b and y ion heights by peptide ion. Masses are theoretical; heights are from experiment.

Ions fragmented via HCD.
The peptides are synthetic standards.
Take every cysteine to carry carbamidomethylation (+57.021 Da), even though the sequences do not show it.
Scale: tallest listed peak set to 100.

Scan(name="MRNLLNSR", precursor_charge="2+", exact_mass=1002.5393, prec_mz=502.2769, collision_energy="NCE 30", data={
    175.119: (36, "y1"),
    262.151: (11, "y2"),
    288.149: (26, "b2"),
    371.705: (3, "b6 2+"),
    376.194: (21, "y3"),
    402.192: (10, "b3"),
    436.757: (12, "y7 2+"),
    489.278: (38, "y4"),
    515.276: (19, "b4"),
    602.362: (28, "y5"),
    628.360: (40, "b5"),
    716.405: (100, "y6"),
    742.403: (30, "b6"),
    829.435: (23, "b7")
})

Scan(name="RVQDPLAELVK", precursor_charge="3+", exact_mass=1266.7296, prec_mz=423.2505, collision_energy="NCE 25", data={
    147.113: (6, "y1"),
    192.621: (3, "b3 2+"),
    246.181: (7, "y2"),
    250.135: (5, "b4 2+"),
    256.177: (10, "b2"),
    280.176: (3, "y5 2+"),
    298.661: (19, "b5 2+"),
    355.203: (2, "b6 2+"),
    359.265: (8, "y3"),
    384.235: (11, "b3"),
    385.245: (36, "y7 2+"),
    390.722: (1, "b7 2+"),
    455.243: (1, "b8 2+"),
    488.308: (14, "y4"),
    499.262: (87, "b4"),
    559.345: (100, "y5"),
    596.315: (65, "b5"),
    672.429: (19, "y6"),
    709.399: (9, "b6"),
    769.482: (13, "y7"),
    780.436: (1, "b7"),
    884.509: (2, "y8"),
    909.479: (2, "b8")
})

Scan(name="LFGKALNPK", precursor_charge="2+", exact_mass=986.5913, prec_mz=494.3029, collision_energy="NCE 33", data={
    147.113: (18, "y1"),
    244.166: (47, "y2"),
    261.160: (14, "b2"),
    318.181: (3, "b3"),
    335.716: (8, "y6 2+"),
    358.208: (17, "y3"),
    364.227: (26, "y7 2+"),
    437.761: (66, "y8 2+"),
    471.293: (12, "y4"),
    517.313: (8, "b5"),
    542.330: (42, "y5"),
    630.397: (3, "b6"),
    670.425: (12, "y6"),
    727.446: (100, "y7"),
    744.440: (9, "b7"),
    874.515: (24, "y8")
})

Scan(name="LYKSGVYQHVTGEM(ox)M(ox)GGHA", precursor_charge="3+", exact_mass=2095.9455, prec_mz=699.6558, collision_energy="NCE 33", data={
    227.114: (66, "y2"),
    277.155: (34, "b2"),
    284.135: (16, "y3"),
    341.157: (26, "y4"),
    405.250: (12, "b3"),
    461.673: (6, "y9 2+"),
    488.192: (17, "y5"),
    492.282: (27, "b4"),
    511.208: (4, "y10 2+"),
    538.780: (48, "b9 2+"),
    579.737: (29, "y11 2+"),
    588.314: (16, "b10 2+"),
    635.228: (17, "y6"),
    638.838: (4, "b11 2+"),
    643.766: (4, "y12 2+"),
    648.372: (17, "b6"),
    667.349: (9, "b12 2+"),
    725.298: (18, "y13 2+"),
    803.343: (23, "y15 2+"),
    821.292: (40, "y8"),
    846.859: (100, "y16 2+"),
    878.905: (74, "b15 2+"),
    910.906: (48, "y17 2+"),
    922.339: (99, "y9"),
    939.493: (35, "b8"),
    992.438: (10, "y18 2+"),
    1021.408: (31, "y10"),
    1076.552: (6, "b9"),
    1158.467: (22, "y11")
})

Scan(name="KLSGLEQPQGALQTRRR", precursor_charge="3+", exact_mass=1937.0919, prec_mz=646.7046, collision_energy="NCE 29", data={
    175.119: (27, "y1"),
    242.186: (8, "b2"),
    329.218: (3, "b3"),
    499.324: (3, "b5"),
    591.844: (27, "y10 2+"),
    628.366: (1, "b6"),
    655.874: (20, "y11 2+"),
    720.395: (20, "y12 2+"),
    756.425: (3, "b7"),
    776.937: (7, "y13 2+"),
    805.448: (18, "y14 2+"),
    848.964: (100, "y15 2+"),
    882.497: (9, "b16 2+"),
    905.506: (39, "y16 2+")
})